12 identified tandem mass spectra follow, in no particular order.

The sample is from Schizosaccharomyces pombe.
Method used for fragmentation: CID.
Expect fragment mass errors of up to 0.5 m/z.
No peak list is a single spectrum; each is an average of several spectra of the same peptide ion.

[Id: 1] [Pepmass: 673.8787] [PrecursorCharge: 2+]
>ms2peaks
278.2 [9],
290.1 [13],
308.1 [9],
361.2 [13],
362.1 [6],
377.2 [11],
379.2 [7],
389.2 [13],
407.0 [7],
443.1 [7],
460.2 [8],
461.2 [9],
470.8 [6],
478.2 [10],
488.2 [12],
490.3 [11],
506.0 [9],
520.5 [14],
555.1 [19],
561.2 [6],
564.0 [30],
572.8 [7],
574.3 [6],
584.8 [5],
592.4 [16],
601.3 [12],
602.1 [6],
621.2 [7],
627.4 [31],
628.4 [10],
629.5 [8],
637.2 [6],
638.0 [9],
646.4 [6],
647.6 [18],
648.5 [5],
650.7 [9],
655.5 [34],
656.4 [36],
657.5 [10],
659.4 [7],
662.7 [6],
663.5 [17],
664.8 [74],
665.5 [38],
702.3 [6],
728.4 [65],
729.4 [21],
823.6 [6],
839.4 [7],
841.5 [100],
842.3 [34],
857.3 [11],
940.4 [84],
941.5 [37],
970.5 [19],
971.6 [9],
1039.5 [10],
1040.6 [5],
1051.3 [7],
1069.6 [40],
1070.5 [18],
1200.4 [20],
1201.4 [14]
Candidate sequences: {"YGSVVLTHIVMK": "99%"}
Fragment ions:
m/z 841.5: y7
m/z 940.4: y8
m/z 664.8: parent-H2O^2+
m/z 728.4: y6
m/z 1069.6: b10
m/z 941.5: y8 13C
m/z 627.4: y5
m/z 564.0: y10^2+
m/z 729.4: y6 13C
m/z 970.5: b9
m/z 1070.5: b10 13C
m/z 592.4: y11^2+
m/z 520.5: y9^2+
m/z 290.1: b3-H2O
m/z 389.2: b4-H2O
m/z 488.2: b5-H2O
m/z 601.3: b6-H2O
m/z 490.3: y4
m/z 857.3: b8
m/z 377.2: y3
m/z 1039.5: y9
m/z 478.2: a5
m/z 628.4: y5 13C
m/z 971.6: b9 13C
m/z 308.1: b3
m/z 278.2: y2
m/z 379.2: a4
m/z 839.4: b8-H2O
m/z 702.3: b7-H2O
m/z 470.8: y8^2+
m/z 823.6: y7-H2O
m/z 1040.6: y9 13C

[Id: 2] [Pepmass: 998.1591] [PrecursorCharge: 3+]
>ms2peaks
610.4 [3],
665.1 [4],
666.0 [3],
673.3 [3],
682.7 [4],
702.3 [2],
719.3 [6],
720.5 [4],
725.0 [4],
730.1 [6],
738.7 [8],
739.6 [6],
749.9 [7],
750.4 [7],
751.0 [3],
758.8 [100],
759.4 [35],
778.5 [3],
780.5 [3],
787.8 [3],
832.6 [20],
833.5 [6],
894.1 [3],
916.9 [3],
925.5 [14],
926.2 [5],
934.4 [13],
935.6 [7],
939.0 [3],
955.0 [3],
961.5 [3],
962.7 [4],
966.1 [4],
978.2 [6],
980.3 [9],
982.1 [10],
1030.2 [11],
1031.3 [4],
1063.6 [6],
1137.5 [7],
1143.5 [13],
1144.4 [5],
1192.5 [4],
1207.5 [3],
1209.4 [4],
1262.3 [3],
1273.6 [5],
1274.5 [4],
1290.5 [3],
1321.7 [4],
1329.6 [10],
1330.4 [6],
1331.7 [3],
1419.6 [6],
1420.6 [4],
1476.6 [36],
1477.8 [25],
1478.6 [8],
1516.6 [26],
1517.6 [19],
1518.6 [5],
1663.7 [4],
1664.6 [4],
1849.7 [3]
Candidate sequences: {"YHITGFPTLIWFPPDGSEPVQYSNAR": "99%"}
Fragment ions:
m/z 758.8: y14^2+
m/z 1476.6: b12
m/z 1516.6: y14
m/z 832.6: y15^2+
m/z 1517.6: y14 13C
m/z 925.5: y16^2+
m/z 934.4: y8
m/z 1143.5: b10
m/z 1030.2: b18^2+ or b9
m/z 1329.6: b11
m/z 982.1: y17^2+
m/z 1137.5: y20^2+
m/z 935.6: y8 13C
m/z 1330.4: b11 13C
m/z 1063.6: y9
m/z 1419.6: y13
m/z 719.3: b6
m/z 1144.4: b10 13C
m/z 1273.6: b22^2+
m/z 1663.7: y15
m/z 1664.6: y15 13C
m/z 1420.6: y13 13C
m/z 1207.5: y11
m/z 610.4: y5
m/z 1849.7: y16

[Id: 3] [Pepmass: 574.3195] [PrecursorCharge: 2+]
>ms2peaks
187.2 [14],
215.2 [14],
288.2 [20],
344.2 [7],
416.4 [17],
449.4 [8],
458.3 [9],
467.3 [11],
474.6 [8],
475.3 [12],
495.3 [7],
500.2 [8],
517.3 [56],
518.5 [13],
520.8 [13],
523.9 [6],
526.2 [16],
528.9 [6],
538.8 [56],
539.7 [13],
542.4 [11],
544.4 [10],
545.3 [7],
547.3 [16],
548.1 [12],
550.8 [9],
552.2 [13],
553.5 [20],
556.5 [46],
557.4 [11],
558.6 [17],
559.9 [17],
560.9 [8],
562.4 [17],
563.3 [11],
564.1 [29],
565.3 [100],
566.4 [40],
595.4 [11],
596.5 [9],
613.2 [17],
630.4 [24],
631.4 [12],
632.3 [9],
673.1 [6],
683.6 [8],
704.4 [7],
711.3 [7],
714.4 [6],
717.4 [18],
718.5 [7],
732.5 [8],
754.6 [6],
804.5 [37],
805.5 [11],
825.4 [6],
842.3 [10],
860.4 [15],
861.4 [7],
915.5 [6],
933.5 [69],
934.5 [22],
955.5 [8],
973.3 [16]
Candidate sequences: {"TLESSLTQIR": "99%"}
Fragment ions:
m/z 565.3: parent-H2O^2+
m/z 933.5: y8
m/z 517.3: y4
m/z 804.5: y7
m/z 630.4: y5
m/z 934.5: y8 13C
m/z 288.2: y2
m/z 717.4: y6
m/z 416.4: y3
m/z 860.4: b8
m/z 187.2: a2
m/z 215.2: b2
m/z 805.5: y7 13C
m/z 467.3: y8^2+
m/z 732.5: b7
m/z 955.5: b9-H2O
m/z 861.4: b8 13C
m/z 344.2: b3
m/z 704.4: a7
m/z 718.5: y6 13C
m/z 915.5: y8-H2O
m/z 523.9: y9^2+
m/z 714.4: b7-H2O

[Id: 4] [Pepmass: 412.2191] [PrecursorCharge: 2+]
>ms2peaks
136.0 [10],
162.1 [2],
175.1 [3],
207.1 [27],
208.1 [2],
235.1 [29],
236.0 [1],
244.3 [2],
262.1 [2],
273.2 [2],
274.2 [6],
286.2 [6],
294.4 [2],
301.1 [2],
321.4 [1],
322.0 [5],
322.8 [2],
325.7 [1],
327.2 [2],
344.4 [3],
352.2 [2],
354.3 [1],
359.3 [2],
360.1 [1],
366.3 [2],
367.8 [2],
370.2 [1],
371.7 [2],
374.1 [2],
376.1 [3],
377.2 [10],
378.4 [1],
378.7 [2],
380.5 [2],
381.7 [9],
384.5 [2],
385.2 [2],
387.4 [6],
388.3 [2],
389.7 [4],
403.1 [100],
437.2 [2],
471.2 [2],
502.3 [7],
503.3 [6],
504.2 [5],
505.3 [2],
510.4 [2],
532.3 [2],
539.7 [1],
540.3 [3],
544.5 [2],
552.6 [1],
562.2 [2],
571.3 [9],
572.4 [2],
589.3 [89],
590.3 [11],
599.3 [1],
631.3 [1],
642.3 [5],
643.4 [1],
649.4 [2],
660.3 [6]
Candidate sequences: {"YASDLVR": "99%"}
Fragment ions:
m/z 403.1: parent-H2O^2+
m/z 589.3: y5
m/z 235.1: b2
m/z 207.1: a2
m/z 590.3: y5 13C
m/z 571.3: y5-H2O
m/z 502.3: y4
m/z 387.4: y3
m/z 660.3: y6
m/z 274.2: y2
m/z 642.3: y6-H2O
m/z 175.1: y1
m/z 572.4: y5-H2O 13C
m/z 388.3: y3 13C
m/z 643.4: y6-H2O 13C

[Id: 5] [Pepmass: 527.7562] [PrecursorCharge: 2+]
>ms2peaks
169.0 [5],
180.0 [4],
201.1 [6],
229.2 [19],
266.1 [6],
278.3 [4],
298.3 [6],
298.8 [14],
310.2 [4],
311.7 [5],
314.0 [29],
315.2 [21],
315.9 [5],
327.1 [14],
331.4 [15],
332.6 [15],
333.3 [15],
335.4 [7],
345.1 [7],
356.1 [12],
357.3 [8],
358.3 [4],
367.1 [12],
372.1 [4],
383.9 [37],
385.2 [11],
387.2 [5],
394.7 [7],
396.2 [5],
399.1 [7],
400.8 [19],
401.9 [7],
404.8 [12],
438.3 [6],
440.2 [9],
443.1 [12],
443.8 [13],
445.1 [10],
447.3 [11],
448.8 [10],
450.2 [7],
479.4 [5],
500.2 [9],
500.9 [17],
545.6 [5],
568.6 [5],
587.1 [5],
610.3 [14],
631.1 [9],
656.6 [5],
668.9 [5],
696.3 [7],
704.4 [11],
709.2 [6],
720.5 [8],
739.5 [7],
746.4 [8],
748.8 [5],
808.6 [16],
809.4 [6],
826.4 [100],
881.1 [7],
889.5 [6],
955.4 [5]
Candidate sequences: {"VESEYNSVK": "99%"}
Fragment ions:
m/z 826.4: y7
m/z 229.2: b2
m/z 333.3: y3
m/z 610.3: y5
m/z 447.3: y4
m/z 704.4: b6-H2O
m/z 445.1: b4
m/z 739.5: y6
m/z 201.1: a2
m/z 298.3: b3-H2O
m/z 955.4: y8

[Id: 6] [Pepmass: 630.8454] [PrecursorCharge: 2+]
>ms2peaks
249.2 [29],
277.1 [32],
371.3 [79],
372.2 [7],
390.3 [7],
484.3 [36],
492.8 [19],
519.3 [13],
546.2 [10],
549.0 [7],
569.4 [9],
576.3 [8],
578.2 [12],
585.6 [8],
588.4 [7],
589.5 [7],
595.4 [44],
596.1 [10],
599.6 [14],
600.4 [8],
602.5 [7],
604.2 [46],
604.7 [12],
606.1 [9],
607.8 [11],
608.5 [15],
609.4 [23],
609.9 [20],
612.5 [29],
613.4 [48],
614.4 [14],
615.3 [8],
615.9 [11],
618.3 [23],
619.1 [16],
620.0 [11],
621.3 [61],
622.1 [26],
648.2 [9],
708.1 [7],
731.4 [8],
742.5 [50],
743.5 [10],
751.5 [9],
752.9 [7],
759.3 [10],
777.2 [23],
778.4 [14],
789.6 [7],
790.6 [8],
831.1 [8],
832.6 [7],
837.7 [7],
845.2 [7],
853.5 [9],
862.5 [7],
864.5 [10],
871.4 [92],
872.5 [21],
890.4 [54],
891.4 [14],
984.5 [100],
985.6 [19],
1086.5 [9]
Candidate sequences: {"YLIEEELPVR": "99%"}
Fragment ions:
m/z 984.5: y8
m/z 871.4: y7
m/z 371.3: y3
m/z 890.4: b7
m/z 742.5: y6
m/z 613.4: y5
m/z 484.3: y4
m/z 277.1: b2
m/z 249.2: a2
m/z 777.2: b6
m/z 872.5: y7 13C
m/z 492.8: y8^2+
m/z 985.6: y8 13C
m/z 891.4: b7 13C
m/z 614.4: y5 13C
m/z 519.3: b4
m/z 743.5: y6 13C
m/z 759.3: b6-H2O
m/z 1086.5: b9
m/z 648.2: b5
m/z 390.3: b3
m/z 862.5: a7

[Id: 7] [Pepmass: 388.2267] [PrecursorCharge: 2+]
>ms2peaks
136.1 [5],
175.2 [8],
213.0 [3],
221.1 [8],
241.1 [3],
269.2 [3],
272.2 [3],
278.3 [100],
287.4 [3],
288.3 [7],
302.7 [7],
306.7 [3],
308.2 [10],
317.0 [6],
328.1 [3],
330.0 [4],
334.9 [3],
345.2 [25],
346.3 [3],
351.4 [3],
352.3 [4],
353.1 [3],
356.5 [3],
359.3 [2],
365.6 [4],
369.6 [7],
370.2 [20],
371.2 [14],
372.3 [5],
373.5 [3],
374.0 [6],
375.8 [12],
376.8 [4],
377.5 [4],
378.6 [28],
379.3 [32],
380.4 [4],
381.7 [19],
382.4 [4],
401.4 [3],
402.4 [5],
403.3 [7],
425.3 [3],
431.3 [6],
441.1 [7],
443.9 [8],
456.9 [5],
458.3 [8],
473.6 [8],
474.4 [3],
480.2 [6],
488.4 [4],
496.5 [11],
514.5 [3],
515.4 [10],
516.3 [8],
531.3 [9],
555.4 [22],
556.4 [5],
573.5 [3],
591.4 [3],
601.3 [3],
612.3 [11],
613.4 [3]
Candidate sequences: {"YGPLGIR": "99%"}
Fragment ions:
m/z 278.3: y5^2+
m/z 379.3: parent-H2O^2+
m/z 345.2: y3
m/z 555.4: y5
m/z 612.3: y6
m/z 221.1: b2
m/z 175.2: y1
m/z 458.3: y4
m/z 288.3: y2
m/z 431.3: b4
m/z 556.4: y5 13C
m/z 613.4: y6 13C
m/z 601.3: b6

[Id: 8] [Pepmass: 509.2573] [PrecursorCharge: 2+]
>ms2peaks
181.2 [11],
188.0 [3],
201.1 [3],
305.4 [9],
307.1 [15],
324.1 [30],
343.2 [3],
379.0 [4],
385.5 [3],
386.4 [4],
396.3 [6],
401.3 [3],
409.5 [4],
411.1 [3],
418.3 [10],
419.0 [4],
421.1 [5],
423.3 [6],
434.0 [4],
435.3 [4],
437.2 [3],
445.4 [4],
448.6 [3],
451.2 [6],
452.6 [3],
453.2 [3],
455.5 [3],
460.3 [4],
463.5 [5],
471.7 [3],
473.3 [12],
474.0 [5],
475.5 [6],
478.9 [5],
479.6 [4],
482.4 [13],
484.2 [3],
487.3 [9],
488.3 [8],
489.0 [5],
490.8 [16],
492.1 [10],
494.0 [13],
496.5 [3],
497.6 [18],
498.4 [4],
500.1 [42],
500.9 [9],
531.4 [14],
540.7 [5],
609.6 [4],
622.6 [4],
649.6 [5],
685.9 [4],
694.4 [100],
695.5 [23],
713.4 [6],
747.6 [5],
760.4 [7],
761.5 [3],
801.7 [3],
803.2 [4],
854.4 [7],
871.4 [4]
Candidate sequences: {"YC[Carbamidomethyl]YLIASK": "99%"}
Fragment ions:
m/z 694.4: y6
m/z 500.1: parent-H2O^2+
m/z 324.1: b2
m/z 695.5: y6 13C
m/z 307.1: b2-NH3
m/z 531.4: y5
m/z 418.3: y4
m/z 487.3: b3
m/z 305.4: y3
m/z 713.4: b5
m/z 871.4: b7
m/z 401.3: y4-NH3

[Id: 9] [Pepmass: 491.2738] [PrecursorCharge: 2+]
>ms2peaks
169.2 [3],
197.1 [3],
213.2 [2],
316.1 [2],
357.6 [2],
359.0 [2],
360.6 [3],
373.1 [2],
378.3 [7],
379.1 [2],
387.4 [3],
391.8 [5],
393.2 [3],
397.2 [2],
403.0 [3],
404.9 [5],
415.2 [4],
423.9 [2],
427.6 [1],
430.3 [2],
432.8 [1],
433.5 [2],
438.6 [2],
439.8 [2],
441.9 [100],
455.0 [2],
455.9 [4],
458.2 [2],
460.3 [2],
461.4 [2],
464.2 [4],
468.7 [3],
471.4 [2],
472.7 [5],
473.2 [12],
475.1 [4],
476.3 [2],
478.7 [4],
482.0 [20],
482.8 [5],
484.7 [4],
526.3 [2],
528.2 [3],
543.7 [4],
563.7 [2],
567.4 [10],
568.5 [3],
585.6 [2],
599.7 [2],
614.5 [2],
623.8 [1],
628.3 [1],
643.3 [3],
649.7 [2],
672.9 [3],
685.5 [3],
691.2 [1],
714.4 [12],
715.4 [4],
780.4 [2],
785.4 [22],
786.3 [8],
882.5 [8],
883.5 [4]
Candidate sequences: {"VPAFGLYSK": "99%"}
Fragment ions:
m/z 441.9: y8^2+
m/z 785.4: y7
m/z 482.0: parent-H2O^2+
m/z 714.4: y6
m/z 567.4: y5
m/z 882.5: y8
m/z 786.3: y7 13C
m/z 415.2: b4
m/z 715.4: y6 13C
m/z 883.5: y8 13C
m/z 169.2: a2
m/z 568.5: y5 13C
m/z 197.1: b2
m/z 393.2: y7^2+

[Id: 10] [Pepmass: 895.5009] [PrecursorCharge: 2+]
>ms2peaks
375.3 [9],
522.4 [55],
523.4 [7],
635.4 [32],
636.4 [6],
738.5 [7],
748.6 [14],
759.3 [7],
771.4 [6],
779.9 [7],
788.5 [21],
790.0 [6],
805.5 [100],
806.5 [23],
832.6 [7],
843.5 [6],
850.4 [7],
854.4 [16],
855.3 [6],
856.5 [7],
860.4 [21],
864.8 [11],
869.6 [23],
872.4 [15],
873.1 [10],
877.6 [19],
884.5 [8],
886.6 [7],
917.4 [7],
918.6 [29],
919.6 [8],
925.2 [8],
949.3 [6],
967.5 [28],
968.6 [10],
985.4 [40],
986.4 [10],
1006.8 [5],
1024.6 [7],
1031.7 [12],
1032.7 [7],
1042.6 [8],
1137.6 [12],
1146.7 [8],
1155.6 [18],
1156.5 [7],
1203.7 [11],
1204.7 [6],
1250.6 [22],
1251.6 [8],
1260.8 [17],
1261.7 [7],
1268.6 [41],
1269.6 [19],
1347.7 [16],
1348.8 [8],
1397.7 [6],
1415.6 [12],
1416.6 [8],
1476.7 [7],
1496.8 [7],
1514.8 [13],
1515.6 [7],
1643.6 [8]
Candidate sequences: {"TIVESGGDLIGLIFVEK": "99%"}
Fragment ions:
m/z 805.5: y7
m/z 522.4: y4
m/z 1268.6: b13
m/z 985.4: b10
m/z 635.4: y5
m/z 918.6: y8
m/z 967.5: b10-H2O
m/z 806.5: y7 13C
m/z 788.5: y7-NH3 or y15^2+
m/z 1269.6: b13 13C
m/z 1155.6: b12
m/z 1260.8: y12
m/z 854.4: b9-H2O
m/z 1347.7: y13
m/z 872.4: b9
m/z 748.6: y6
m/z 1514.8: b15
m/z 1137.6: b12-H2O
m/z 1031.7: y9
m/z 1203.7: y11
m/z 986.4: b10 13C
m/z 968.6: b10-H2O 13C
m/z 375.3: y3
m/z 1042.6: b11
m/z 1146.7: y10
m/z 919.6: y8 13C
m/z 1348.8: y13 13C
m/z 759.3: b8
m/z 886.6: parent-H2O^2+
m/z 1476.7: y14
m/z 1024.6: b11-H2O
m/z 523.4: y4 13C
m/z 1261.7: y12 13C
m/z 1156.5: b12 13C
m/z 1032.7: y9 13C
m/z 1496.8: b15-H2O
m/z 855.3: b9-H2O 13C
m/z 636.4: y5 13C
m/z 1397.7: b14-H2O
m/z 1204.7: y11 13C

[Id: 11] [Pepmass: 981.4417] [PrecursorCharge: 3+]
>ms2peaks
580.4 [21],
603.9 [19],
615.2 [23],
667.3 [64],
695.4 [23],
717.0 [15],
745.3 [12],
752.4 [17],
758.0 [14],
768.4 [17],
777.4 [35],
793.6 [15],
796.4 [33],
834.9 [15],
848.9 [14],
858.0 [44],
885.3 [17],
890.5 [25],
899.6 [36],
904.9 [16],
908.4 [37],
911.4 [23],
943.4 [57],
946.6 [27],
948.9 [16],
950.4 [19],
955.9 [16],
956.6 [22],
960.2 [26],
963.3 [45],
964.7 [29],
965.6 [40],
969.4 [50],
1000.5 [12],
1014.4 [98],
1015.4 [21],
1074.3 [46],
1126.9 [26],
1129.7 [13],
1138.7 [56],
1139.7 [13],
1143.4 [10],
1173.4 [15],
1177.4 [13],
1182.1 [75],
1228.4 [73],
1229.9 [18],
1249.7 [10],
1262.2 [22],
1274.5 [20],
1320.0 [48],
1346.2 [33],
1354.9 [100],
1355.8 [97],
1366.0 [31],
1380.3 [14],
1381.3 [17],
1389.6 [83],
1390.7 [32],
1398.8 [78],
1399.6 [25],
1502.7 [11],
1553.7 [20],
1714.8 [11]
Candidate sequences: {"VLSSTPHYEM[Oxidation]IDPDITLAM[Oxidation]ESC[Carbamidomethyl]DASK": "99%"}
Fragment ions:
m/z 1354.9: b24^2+
m/z 1014.4: y9
m/z 1389.6: b12
m/z 1398.8: b25^2+
m/z 1182.1: b21^2+
m/z 1228.4: y11 or y21^2+
m/z 667.3: y6
m/z 943.4: y8
m/z 1138.7: b20^2+
m/z 1320.0: b23^2+
m/z 1074.3: b19^2+
m/z 858.0: b15^2+
m/z 908.4: b16^2+
m/z 899.6: b16-H2O^2+
m/z 777.4: y14^2+
m/z 796.4: y7
m/z 1346.2: b24-H2O^2+
m/z 1390.7: b12 13C
m/z 1366.0: y24^2+
m/z 695.4: b12^2+
m/z 1262.2: b22^2+
m/z 1015.4: y9 13C
m/z 580.4: y5
m/z 1553.7: y14
m/z 1274.5: b11
m/z 768.4: y14-H2O^2+
m/z 955.9: y17-H2O^2+ or b17-H2O^2+
m/z 834.9: y15^2+
m/z 848.9: b15-H2O^2+
m/z 1129.7: b20-H2O^2+
m/z 1000.5: b18^2+
m/z 1714.8: b15

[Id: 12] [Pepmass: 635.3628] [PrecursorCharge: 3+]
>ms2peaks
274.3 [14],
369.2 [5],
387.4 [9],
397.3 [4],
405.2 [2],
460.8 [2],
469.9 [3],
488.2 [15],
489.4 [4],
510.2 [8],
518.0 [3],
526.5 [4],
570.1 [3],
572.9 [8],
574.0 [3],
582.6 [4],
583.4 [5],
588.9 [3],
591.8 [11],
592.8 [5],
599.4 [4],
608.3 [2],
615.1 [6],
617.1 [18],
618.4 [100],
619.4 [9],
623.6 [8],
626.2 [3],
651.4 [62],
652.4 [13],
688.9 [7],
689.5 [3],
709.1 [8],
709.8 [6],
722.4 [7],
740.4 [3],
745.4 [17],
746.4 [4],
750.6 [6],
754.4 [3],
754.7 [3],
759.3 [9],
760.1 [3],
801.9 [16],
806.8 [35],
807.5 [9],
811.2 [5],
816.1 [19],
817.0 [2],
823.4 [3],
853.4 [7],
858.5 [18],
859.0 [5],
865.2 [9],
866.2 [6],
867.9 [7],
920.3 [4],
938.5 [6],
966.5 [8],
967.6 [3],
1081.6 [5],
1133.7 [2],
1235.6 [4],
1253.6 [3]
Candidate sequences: {"VAILIDDLIDTAYTLVR": "99%"}
Fragment ions:
m/z 618.4: b12-H2O^2+
m/z 651.4: y5
m/z 806.8: b15-H2O^2+
m/z 816.1: b15^2+
m/z 858.5: y15-H2O^2+
m/z 745.4: y13-H2O^2+
m/z 801.9: y14-H2O^2+
m/z 488.2: y4
m/z 274.3: y2
m/z 652.4: y5 13C
m/z 591.8: b11^2+
m/z 759.3: b14^2+
m/z 387.4: y3
m/z 966.5: b9
m/z 709.1: b13^2+
m/z 510.2: b5
m/z 853.4: b8
m/z 938.5: y8
m/z 1081.6: b10
m/z 811.2: y14^2+
m/z 397.3: b4
m/z 526.5: y9^2+
m/z 489.4: y4 13C
m/z 1253.6: b12
m/z 967.6: b9 13C
m/z 823.4: y7
m/z 754.4: y13^2+
m/z 469.9: y8^2+
m/z 740.4: b7